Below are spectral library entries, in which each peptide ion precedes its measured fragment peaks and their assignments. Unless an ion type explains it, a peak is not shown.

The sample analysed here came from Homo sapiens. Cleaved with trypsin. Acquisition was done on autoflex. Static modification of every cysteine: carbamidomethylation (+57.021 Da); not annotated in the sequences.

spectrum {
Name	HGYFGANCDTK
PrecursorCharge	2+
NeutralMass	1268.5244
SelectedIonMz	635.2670
Product m/z  Intensity  ion
248.156  50.9  y2
358.152  47.3  b3
363.188  64.3  y3
505.214  67.8  b4
626.761  45.0  precursor-17^2
627.259  62.6  precursor-17^2+i
708.289  35.1  y6
765.328  74.2  y7
894.379  35.1  y8-18
912.396  100.0  y8
1022.381  70.1  b9
1075.460  48.0  y9
1115.451  61.4  y10-17
1123.416  39.2  b10
}
Confidence: 99%